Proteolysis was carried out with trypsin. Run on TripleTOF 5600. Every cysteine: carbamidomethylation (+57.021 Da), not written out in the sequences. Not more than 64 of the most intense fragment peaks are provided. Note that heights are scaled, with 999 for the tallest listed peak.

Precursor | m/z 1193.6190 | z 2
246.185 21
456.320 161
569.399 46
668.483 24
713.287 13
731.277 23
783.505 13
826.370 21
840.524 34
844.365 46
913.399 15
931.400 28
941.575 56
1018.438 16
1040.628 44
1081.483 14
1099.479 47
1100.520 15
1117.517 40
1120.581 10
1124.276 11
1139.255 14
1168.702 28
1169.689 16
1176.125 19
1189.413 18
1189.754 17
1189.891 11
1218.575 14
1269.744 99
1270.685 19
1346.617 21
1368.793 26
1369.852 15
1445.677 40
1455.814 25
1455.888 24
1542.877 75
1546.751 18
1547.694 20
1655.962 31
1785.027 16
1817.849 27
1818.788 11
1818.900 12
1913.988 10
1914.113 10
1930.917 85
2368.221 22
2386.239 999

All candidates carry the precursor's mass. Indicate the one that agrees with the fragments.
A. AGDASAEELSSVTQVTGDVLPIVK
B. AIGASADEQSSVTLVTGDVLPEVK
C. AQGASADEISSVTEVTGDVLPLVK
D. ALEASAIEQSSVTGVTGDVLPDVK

The peptide is AGDASAEELSSVTQVTGDVLPIVK (A). The matched b and y ions number 25 for A, 2 for B, 14 for C and 1 for D.

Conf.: 99%
Annotation: y2 (246.19), y4 (456.32), y5 (569.40), y6 (668.48), b8-H2O (713.29), b8 (731.28), y7 (783.51), b9-H2O (826.37), y8 (840.52), b9 (844.37), b10-H2O (913.40), b10 (931.40), y9 (941.58), b11 (1018.44), y10 (1040.63), b12-H2O (1099.48), b12 (1117.52), y22-H2O 2+ (1120.58), y11 (1168.70), b13 (1218.58), y12 (1269.74), b14 (1346.62), y13 (1368.79), b15 (1445.68), y14 (1455.81), y15 (1542.88), b16 (1546.75), y16 (1655.96), y17 (1785.03), b19 (1817.85), b20 (1930.92), precursor (2386.24)